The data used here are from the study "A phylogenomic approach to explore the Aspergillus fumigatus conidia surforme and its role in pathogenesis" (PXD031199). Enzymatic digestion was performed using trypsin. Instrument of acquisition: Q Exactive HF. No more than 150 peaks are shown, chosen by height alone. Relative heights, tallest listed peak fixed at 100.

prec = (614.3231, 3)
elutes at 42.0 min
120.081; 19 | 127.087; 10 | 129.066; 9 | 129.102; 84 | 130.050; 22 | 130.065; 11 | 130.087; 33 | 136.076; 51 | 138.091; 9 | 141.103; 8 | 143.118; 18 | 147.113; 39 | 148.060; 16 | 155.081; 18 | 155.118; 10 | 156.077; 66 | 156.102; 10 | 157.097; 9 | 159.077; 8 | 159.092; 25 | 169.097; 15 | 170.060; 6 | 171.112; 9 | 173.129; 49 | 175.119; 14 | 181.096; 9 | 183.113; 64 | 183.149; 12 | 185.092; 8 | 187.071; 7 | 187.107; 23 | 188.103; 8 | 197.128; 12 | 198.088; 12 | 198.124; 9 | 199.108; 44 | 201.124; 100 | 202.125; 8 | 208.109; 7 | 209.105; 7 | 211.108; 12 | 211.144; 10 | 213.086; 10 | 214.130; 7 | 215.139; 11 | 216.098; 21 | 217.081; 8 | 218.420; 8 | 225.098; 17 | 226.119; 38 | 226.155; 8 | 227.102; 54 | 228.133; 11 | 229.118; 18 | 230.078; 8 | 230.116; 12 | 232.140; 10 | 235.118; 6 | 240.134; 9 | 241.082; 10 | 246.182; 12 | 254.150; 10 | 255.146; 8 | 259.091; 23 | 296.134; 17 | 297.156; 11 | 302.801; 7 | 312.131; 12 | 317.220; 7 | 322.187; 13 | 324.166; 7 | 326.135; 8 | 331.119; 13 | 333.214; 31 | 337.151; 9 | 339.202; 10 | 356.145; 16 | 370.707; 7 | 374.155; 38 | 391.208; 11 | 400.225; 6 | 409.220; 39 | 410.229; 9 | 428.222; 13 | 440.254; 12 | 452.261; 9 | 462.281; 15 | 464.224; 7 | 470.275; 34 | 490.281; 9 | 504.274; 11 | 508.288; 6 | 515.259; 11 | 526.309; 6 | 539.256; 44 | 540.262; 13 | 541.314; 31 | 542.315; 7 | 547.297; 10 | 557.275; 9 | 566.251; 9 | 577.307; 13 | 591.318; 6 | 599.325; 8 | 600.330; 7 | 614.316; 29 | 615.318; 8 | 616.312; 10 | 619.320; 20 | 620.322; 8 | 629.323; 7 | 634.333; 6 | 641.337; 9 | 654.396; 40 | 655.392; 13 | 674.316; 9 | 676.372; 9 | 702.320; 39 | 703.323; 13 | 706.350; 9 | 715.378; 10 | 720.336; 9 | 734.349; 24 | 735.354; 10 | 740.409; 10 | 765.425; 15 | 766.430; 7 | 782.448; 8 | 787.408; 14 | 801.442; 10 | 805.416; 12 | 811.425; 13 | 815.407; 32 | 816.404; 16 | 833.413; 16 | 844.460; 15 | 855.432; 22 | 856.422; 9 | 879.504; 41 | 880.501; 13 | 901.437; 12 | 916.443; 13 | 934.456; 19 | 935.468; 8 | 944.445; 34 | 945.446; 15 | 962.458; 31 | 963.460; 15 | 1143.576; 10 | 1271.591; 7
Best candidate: EVDGRYIEPQLAHSVK [99%]
Elemental formula: C81H129N23O26 | Precursor mass error: -0.2 ppm | Matched intensity: 41% | Backbone bonds with an ion: 12 of 15 | Observed mass: 1839.947 Da
Annotated peaks:
* 129.102 = y1-H2O
* 130.087 = y1-NH3
* 136.076 = imm Y
* 147.113 = y1
* 201.124 = a2
* 202.125 = a2 isotope
* 211.108 = b2-H2O
* 229.118 = b2
* 246.182 = y2
* 296.134 = internal AHS
* 322.187 = internal LAH
* 324.166 = internal HSV
* 326.135 = b3-H2O
* 333.214 = y3
* 339.202 = internal PQL
* 409.220 = internal LAHS
* 440.254 = y8 2+
* 452.261 = y4-H2O
* 470.275 = y4
* 490.281 = internal GRYI
* 539.256 = b5-H2O
* 540.262 = b5-H2O isotope
* 541.314 = y5
* 542.315 = y5 isotope
* 547.297 = internal PQLAH
* 557.275 = b5
* 634.333 = y11-NH3 2+
* 654.396 = y6
* 702.320 = b6-H2O
* 703.323 = b6-H2O isotope
* 720.336 = b6
* 740.409 = y13-H2O 2+
* 765.425 = y7-NH3
* 766.430 = y7-NH3 isotope
* 782.448 = y7
* 805.416 = a7
* 815.407 = b7-H2O
* 816.404 = b7-H2O isotope
* 833.413 = b7
* 879.504 = y8
* 880.501 = y8 isotope
* 944.445 = b8-H2O
* 945.446 = b8-H2O isotope
* 962.458 = b8
* 963.460 = b8 isotope